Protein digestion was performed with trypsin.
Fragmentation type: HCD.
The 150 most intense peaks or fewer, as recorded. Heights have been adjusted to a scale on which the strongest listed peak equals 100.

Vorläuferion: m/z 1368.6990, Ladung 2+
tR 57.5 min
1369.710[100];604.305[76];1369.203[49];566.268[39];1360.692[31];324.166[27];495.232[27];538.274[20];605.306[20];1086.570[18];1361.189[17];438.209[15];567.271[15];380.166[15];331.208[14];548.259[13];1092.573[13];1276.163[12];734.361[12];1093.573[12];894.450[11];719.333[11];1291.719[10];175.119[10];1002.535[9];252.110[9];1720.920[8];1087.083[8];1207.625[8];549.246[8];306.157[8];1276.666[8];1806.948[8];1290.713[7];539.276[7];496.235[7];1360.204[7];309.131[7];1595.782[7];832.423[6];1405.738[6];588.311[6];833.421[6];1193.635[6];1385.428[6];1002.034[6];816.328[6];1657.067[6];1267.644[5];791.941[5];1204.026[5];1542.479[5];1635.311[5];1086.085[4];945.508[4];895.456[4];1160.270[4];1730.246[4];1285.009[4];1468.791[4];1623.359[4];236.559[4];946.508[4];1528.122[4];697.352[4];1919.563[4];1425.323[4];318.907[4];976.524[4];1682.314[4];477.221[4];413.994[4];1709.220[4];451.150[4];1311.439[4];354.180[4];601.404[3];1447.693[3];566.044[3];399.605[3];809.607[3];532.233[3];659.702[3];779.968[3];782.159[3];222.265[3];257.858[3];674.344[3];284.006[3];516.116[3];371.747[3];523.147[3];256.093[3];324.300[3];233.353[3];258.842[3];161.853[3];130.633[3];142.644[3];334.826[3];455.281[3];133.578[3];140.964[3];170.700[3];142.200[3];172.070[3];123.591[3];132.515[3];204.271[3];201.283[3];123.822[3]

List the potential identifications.
SVHNGAPAPVSGEKDVVFLLDGSEGVR (high)

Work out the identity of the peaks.
* 175.119 = y1+
* 331.208 = y3+
* 604.305 = y6+
* 719.333 = y7+
* 832.423 = y8+
* 945.508 = y9+
* 1092.573 = y10+
* 1290.713 = y12+
* 1405.738 = y13+
* 1806.948 = y17+
* 1002.034 = y19++
* 1086.085 = y21++
* 324.166 = b3+
* 438.209 = b4+
* 495.232 = b5+
* 566.268 = b6+
* 734.361 = b8+
* 306.157 = b3-H2O+
* 477.221 = b5-H2O+
* 548.259 = b6-H2O+
* 549.246 = b6-NH3+
* 1086.570 = b22-H2O++
* 538.274 = a6+
* 1360.204 = p-NH3++
* 172.070 = int(NG)
* 252.110 = int(HN)
* 309.131 = int(HNG)
* 380.166 = int(HNGA)
* 496.235 = b5+ iso1
* 539.276 = a6+ iso1
* 567.271 = b6+ iso1
* 605.306 = y6+ iso1
* 833.421 = y8+ iso1
* 946.508 = y9+ iso1
* 1002.535 = y19++ iso1
* 1093.573 = y10+ iso1
* 1291.719 = y12+ iso1

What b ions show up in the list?
b3, b4, b5, b6 and b8.

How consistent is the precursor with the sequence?
The theoretical value, m/z 1368.7012, yields a relative error of -1.6 ppm.